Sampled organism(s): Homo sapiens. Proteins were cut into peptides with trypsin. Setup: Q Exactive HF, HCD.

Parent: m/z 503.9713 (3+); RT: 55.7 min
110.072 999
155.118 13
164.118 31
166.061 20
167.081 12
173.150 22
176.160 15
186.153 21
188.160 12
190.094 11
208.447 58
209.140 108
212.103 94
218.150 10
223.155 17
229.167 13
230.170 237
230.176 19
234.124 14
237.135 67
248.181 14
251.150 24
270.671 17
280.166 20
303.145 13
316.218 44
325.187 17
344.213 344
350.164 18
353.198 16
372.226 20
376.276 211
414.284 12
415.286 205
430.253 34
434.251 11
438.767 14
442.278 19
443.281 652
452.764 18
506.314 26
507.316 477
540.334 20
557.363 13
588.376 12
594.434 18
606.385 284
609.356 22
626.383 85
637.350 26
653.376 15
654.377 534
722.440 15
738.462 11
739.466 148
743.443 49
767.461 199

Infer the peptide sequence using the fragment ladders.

Converting the precursor at m/z 503.9713 (3+) to neutral mass gives 1508.892 Da.

y ladder, starting at 19.018 for water plus a proton, read from the C-terminus:
y1 376.276: +357.258 = K(+229.16)
y2 507.316: +131.040 = M
y3 606.385: +99.069 = V
y4 743.443: +137.058 = H
Last y ion to whole peptide (MH+): 766.46 = an unassigned stretch

The b ions, taken from the N-terminus, build up from a proton (1.007):
b1 344.213: +343.206 = N with the terminal +229.16
b2 443.281: +99.068 = V
b3 540.334: +97.053 = P
b4 654.377: +114.043 = N
b5 767.461: +113.084 = L/I

Answer: the peptide is [TMT6plex]-NVPNLHVMK[TMT6plex], with calculated mass 1508.890 Da. The masses do not tell L from I, so that choice is not read from the ladders.

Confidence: firm, 99%
Ion assignments:
mz,ion
110.072,immonium H
209.140,int. HV-CO
212.103,int. PN
223.155,int. LH-CO
230.170,intact tag
237.135,int. HV
251.150,int. LH
316.218,a1
325.187,int. PNL
344.213,b1
372.226,y4^2+
376.276,y1
415.286,a2
443.281,b2
452.764,b6^2+
507.316,y2
540.334,b3
588.376,y3-H2O
606.385,y3
626.383,a4
637.350,b4-NH3
654.377,b4
739.466,a5
743.443,y4
767.461,b5